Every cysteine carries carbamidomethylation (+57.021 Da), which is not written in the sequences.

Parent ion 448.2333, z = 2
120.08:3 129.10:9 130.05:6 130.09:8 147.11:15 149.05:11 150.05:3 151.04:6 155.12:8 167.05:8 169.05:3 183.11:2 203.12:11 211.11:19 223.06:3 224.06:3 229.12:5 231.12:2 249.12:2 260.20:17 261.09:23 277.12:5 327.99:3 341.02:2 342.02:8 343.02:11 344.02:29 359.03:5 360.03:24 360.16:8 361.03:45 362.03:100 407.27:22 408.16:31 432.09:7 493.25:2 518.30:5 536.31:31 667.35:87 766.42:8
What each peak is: {"immonium F": 120.08, "y1-H2O": 129.10, "b1": 130.05, "y1-NH3": 130.09, "y1": 147.11, "b2-H2O": 211.11, "b2": 229.12, "y2": 260.20, "b3": 360.16, "y3": 407.27, "int. MEF": 408.16, "y4-H2O": 518.30, "y4": 536.31, "y5": 667.35, "y6": 766.42}
What it could be:
1. [Acetyl]-SVMEFLK | secure, 99%
Formula: C41H66N8O12S | Monoisotopic mass: 894.4521 Da | Mass error: -0.0 ppm | Explained intensity: 46% | Backbone bonds with an ion: 6 of 6 | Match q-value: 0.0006 | Neutral mass: 894.452 Da

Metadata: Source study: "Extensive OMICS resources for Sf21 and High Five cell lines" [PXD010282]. Species in the dataset: Spodoptera frugiperda and Trichoplusia ni. The sample: strain: High Five; material: cells; extract: tryptic peptides, high pH reversed-phase prefractionated; method: MaxQuant Andromeda peak list, HCD FTMS. Proteins were digested with trypsin. Where isotope peaks gave a fragment's charge, it was converted to its singly charged m/z.